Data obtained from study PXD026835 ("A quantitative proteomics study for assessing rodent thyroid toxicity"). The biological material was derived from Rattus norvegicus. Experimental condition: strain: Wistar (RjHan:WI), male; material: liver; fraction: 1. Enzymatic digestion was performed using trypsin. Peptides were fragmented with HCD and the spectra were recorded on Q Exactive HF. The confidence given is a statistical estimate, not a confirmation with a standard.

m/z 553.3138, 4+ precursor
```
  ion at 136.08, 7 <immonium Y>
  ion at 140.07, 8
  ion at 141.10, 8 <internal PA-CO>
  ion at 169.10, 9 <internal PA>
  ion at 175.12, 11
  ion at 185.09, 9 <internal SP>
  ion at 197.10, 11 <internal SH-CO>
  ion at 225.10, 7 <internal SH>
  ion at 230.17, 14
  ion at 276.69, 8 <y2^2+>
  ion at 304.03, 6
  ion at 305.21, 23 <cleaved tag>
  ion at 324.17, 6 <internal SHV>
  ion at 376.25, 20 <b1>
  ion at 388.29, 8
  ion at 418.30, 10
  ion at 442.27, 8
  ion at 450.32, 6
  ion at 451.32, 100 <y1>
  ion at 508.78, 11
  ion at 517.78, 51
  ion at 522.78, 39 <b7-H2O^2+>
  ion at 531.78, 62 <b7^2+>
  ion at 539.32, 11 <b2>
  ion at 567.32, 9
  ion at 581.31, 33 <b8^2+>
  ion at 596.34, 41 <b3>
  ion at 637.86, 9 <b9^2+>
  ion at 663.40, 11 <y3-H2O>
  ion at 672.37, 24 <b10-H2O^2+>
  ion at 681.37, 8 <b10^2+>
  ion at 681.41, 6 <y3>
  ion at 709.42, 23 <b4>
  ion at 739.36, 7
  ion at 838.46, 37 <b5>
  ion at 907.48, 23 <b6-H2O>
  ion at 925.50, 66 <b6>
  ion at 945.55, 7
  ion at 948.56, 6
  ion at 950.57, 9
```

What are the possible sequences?
[TMTpro]-AYGIESHVLSPAETK[TMTpro]
Posterior probability: 99%